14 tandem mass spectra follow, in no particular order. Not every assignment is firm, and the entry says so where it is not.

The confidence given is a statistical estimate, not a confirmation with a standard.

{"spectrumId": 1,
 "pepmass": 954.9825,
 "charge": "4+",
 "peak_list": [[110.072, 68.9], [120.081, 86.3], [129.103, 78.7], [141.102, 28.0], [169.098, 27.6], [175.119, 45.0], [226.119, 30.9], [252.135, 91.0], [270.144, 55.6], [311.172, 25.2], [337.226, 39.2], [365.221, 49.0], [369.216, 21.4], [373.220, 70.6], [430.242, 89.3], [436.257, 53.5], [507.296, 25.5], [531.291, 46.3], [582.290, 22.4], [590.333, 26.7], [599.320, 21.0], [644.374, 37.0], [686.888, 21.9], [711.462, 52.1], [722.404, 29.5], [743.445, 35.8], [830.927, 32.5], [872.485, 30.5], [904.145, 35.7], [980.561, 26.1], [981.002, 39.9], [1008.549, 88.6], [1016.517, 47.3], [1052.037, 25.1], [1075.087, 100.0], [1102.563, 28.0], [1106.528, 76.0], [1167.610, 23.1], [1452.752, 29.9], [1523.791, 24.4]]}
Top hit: no peptide assigned

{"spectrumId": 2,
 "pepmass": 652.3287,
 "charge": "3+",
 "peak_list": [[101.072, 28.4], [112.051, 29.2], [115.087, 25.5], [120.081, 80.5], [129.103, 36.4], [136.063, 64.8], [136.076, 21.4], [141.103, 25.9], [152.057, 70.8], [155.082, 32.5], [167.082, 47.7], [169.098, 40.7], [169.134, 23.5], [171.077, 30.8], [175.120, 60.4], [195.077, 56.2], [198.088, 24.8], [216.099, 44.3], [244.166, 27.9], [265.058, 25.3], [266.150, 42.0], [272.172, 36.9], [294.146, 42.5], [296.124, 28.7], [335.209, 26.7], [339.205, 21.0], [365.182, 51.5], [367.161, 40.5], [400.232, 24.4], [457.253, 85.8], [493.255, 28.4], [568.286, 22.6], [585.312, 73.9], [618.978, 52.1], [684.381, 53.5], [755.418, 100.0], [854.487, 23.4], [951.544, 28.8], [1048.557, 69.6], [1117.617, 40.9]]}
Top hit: no confident match

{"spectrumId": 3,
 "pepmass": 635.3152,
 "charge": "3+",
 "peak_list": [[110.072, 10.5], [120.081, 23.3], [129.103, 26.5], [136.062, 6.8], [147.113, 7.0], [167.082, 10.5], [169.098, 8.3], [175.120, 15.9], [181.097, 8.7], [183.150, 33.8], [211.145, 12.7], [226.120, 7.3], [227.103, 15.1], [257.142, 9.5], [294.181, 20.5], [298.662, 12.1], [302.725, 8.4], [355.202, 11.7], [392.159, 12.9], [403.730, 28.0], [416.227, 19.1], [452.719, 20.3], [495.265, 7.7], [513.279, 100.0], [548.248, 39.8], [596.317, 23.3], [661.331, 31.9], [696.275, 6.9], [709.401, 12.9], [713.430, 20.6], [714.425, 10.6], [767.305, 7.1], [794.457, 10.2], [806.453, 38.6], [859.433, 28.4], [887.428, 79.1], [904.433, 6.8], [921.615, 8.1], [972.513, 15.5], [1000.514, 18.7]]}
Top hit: FREDLPELPIT[+79.9663]PPGSR (confidence 0.99)
Share of listed intensity explained: 78%
Bonds covered: 7 of 15
Residues the ladder does not order: F1-D4, P6-E7, P9-T11, P13-S15
Fragment assignments:
175.120,y1
416.227,y4
513.279,y5
257.142,y5²⁺
904.433,y8
452.719,y8²⁺
548.248,b4
661.331,b5
887.428,b7
1000.514,b8
495.265,y5-H2O
596.317,y6-H3PO4
298.662,y6-H3PO4²⁺
709.401,y7-H3PO4
355.202,y7-H3PO4²⁺
806.453,y8-H3PO4
403.730,y8-H3PO4²⁺
859.433,a7
972.513,a8
183.150,int(LP-CO)
211.145,int(LP)
227.103,int(PE)
392.159,int(PIT[+79.9663])
120.081,immonium F

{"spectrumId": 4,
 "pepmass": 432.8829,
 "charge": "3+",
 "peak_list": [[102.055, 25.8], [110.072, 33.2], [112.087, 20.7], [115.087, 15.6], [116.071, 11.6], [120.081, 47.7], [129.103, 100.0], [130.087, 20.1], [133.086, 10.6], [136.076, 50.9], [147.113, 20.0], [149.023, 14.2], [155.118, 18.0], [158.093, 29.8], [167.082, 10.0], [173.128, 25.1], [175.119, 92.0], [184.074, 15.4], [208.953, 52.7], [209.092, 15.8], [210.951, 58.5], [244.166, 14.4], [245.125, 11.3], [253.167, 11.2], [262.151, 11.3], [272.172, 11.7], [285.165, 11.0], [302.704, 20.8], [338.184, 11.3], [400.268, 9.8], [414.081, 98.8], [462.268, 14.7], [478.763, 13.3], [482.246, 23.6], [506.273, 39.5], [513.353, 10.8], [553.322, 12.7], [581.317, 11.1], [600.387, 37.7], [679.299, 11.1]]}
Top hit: no confident match

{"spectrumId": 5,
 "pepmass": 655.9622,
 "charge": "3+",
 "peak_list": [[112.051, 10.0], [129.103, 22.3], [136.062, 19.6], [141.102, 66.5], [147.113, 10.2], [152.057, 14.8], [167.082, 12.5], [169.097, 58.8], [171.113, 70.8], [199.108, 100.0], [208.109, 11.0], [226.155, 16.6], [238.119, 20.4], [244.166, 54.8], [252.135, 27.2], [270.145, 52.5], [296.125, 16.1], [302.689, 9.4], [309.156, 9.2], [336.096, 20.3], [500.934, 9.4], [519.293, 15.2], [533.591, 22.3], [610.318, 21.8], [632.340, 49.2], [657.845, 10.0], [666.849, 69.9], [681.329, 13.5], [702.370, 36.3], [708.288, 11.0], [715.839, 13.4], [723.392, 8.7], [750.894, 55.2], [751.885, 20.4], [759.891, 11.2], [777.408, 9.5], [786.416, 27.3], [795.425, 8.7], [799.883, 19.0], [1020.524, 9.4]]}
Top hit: unassigned

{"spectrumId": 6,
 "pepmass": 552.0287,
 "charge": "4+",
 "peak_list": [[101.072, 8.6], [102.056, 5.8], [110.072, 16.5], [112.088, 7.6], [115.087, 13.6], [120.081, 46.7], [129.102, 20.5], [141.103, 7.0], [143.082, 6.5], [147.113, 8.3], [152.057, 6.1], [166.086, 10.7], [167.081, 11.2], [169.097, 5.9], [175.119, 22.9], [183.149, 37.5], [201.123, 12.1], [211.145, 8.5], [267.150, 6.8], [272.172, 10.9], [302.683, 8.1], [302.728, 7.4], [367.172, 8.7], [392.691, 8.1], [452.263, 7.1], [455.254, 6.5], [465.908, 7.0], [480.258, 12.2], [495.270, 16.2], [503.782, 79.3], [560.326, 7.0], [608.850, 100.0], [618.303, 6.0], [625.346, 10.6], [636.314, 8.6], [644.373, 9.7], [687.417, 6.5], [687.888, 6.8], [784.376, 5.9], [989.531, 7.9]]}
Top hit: AASHLSS[+79.9663]PSAPLPQRPQQPR (confidence 0.70) / AASHLS[+79.9663]SPSAPLPQRPQQPR (confidence 0.25)
Fragment assignments (top candidate):
175.119,y1
272.172,y2
625.346,y5
455.254,y7²⁺
503.782,y8²⁺
560.326,y9²⁺
608.850,y10²⁺
644.373,y11²⁺
687.888,y12²⁺
143.082,b2
367.172,b4
480.258,b5
989.531,y8-NH3
495.270,y8-NH3²⁺
636.314,b7-H3PO4
115.087,a2
452.263,a5
141.103,int(AP-CO)
169.097,int(AP)
183.149,int(PL-CO)
201.123,int(LS)
211.145,int(PL)
101.072,immonium Q
110.072,immonium H
112.088,immonium R-NH3

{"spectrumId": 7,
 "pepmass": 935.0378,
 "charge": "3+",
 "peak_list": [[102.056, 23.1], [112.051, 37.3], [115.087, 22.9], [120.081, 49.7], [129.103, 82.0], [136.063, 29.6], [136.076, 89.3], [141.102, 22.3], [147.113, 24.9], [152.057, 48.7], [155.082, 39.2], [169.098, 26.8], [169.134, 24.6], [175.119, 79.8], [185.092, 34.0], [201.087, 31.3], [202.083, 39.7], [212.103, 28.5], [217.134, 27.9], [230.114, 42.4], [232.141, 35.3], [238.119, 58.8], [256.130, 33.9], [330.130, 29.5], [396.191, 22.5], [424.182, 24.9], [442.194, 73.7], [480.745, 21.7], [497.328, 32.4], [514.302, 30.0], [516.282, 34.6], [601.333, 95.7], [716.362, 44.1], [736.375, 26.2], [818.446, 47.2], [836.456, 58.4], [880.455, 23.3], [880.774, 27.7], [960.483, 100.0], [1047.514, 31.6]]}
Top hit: no confident match

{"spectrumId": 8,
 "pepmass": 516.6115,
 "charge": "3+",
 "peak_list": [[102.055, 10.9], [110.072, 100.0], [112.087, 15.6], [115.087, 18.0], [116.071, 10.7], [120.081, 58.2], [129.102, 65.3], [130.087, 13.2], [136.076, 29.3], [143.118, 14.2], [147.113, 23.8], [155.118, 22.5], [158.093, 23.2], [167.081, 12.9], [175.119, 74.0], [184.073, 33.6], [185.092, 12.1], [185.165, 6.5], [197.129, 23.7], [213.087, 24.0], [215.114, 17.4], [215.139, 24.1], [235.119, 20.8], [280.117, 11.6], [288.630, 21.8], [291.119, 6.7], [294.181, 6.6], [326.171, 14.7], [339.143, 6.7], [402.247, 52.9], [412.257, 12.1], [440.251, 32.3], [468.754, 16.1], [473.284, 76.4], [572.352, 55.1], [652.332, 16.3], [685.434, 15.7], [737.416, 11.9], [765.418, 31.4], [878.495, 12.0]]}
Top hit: S[+79.9663]LSGLPDILVAGIGR (confidence 0.70) / SLS[+79.9663]GLPDILVAGIGR (confidence 0.30)
Fragment assignments (top candidate):
175.119,y1
402.247,y4
473.284,y5
572.352,y6
685.434,y7
158.093,y1-NH3
215.114,y2-NH3
440.251,b5-H3PO4
652.332,b7-H3PO4
765.418,b8-H3PO4
878.495,b9-H3PO4
326.171,int(LPD)
112.087,immonium R-NH3

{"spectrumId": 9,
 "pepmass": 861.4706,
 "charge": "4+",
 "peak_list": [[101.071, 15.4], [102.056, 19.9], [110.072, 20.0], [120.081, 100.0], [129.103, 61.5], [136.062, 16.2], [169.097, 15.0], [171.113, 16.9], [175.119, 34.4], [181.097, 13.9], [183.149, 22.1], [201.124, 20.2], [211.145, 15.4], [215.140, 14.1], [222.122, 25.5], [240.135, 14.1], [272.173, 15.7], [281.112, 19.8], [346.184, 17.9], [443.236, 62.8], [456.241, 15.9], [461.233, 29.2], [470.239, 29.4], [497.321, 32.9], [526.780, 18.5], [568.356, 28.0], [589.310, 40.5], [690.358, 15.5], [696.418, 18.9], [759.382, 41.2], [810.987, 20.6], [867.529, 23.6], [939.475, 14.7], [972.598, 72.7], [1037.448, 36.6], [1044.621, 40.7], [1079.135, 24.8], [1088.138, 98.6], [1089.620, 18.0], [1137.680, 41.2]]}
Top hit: unassigned

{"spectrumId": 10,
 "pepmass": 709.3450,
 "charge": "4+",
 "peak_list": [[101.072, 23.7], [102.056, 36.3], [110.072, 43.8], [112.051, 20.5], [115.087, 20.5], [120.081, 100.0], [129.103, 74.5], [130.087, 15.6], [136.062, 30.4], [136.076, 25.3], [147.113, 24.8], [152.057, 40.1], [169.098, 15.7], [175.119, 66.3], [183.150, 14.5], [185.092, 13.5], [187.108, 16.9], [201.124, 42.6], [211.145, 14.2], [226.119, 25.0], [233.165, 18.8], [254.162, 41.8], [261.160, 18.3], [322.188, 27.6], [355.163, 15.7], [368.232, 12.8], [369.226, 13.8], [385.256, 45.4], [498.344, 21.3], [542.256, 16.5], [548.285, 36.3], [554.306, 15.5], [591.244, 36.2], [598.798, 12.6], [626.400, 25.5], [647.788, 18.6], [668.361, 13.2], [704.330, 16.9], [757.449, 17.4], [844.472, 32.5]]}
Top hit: no reliable match

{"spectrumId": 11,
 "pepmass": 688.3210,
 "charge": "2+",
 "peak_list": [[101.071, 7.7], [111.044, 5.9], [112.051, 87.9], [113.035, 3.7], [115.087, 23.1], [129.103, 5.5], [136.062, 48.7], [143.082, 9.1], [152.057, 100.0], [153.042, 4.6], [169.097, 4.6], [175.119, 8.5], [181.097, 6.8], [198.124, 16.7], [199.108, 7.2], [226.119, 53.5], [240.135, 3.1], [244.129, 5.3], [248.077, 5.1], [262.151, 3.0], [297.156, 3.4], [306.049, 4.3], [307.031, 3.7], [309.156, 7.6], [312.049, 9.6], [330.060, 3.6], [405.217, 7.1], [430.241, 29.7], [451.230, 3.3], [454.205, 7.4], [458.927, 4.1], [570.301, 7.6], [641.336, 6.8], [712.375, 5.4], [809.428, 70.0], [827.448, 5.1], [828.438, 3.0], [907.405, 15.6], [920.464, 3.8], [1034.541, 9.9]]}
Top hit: AATPQPAAAS[+79.9663]PASR (confidence 0.99)
Share of listed intensity explained: 48%
Bonds covered: 6 of 13
Residues the ladder does not order: P4-Q5, P6-S10, P11-A12
Fragment assignments:
175.119,y1
262.151,y2
430.241,y4
907.405,y9
454.205,y9²⁺
143.082,b2
244.129,b3
570.301,y6-H3PO4
641.336,y7-H3PO4
712.375,y8-H3PO4
809.428,y9-H3PO4
405.217,y9-H3PO4²⁺
1034.541,y11-H3PO4
226.119,b3-H2O
451.230,b5-H2O
115.087,a2
169.097,int(PA)
181.097,int(TP-H2O)
199.108,int(TP)
240.135,int(PAA)
297.156,int(QPA)
101.071,immonium Q

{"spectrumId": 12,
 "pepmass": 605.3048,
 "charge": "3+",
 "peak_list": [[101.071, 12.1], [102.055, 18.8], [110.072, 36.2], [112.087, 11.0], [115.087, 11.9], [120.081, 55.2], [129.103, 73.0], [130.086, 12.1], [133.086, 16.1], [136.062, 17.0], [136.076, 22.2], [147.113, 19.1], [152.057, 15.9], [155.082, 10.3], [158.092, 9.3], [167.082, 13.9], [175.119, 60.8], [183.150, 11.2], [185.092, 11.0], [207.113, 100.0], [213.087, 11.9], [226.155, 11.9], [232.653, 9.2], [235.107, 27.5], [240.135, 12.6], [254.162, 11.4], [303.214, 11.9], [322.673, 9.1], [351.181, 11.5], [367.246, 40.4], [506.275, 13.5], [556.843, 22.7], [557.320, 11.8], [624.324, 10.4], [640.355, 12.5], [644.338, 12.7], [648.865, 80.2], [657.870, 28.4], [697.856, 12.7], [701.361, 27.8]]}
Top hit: no confident match

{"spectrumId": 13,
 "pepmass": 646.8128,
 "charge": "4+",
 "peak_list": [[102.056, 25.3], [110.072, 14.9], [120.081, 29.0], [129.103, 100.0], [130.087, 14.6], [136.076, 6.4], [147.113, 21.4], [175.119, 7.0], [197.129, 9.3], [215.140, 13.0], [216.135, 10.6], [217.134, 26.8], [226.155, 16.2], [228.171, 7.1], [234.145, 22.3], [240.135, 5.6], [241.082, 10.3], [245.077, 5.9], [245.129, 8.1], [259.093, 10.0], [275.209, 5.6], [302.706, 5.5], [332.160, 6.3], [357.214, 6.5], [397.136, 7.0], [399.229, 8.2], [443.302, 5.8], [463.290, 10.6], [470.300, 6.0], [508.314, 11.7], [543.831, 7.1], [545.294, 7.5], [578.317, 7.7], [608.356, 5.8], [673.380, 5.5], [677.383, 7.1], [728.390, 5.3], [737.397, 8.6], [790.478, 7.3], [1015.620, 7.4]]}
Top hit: VKEITS[+79.9663]EDEEEEAPKLVDTSKK (confidence 0.65) / VKEIT[+79.9663]SEDEEEEAPKLVDTSKK (confidence 0.35)
Fragment assignments (top candidate):
147.113,y1
275.209,y2
463.290,y4
578.317,y5
677.383,y6
790.478,y7
1015.620,y9
508.314,y9²⁺
543.831,y10²⁺
608.356,y11²⁺
737.397,y13²⁺
228.171,b2
357.214,b3
470.300,b4
129.103,y1-H2O
130.087,y1-NH3
728.390,y13-H2O²⁺
102.056,immonium E

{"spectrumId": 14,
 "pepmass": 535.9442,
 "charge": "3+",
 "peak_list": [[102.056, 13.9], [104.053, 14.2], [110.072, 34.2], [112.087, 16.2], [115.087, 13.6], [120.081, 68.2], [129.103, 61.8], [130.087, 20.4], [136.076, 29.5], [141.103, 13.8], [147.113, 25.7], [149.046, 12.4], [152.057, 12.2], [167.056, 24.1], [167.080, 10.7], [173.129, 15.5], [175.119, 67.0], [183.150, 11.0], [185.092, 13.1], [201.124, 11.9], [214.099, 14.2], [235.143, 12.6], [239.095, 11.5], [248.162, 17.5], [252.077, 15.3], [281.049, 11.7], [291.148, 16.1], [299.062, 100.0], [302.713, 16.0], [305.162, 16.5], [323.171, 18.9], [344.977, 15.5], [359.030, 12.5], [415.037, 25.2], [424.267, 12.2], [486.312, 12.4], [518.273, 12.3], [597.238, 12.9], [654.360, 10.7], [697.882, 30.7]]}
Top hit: no confident match

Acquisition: The sample was obtained from Neurospora crassa. The measurements were made on Q Exactive.